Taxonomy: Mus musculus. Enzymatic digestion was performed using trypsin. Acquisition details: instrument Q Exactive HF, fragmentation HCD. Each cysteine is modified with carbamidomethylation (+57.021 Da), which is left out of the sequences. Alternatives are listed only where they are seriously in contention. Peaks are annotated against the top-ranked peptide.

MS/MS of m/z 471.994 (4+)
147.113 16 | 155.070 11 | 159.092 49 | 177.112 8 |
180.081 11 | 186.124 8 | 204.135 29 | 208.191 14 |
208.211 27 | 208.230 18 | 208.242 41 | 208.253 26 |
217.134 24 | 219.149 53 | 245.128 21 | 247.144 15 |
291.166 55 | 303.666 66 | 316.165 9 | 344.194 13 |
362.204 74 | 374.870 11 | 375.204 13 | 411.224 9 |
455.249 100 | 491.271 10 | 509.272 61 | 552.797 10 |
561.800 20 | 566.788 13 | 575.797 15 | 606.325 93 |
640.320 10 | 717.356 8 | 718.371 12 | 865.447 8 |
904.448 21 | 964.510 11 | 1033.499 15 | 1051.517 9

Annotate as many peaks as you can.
{"y1 +K": 147.113, "y2 +G": 204.135, "y3 +S": 291.166, "y4 +A": 362.204, "y5 +F": 509.272, "y6 +P": 606.325, "y6++": 303.666, "b2 +VF": 247.144, "b9": 964.510, "b10++ +W": 575.797, "b11++ +E": 640.320, "y2-H2O": 186.124, "y4-H2O": 344.194, "y7-H2O": 717.356, "b10-H2O++": 566.788, "a2": 219.149, "internal PF-CO": 217.134, "internal PF": 245.128, "internal PFA": 316.165, "imm(W)": 159.092}

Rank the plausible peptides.
VFKKTSEGSWEPFASGK
P(correct): 99%

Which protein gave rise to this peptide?
Transthyretin (Ttr, P07309), residues 52 to 68.

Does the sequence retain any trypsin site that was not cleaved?
Cleavage did not occur after K3 and K4; the total is 2.

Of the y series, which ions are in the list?
y1, y2, y3, y4, y5 and y6.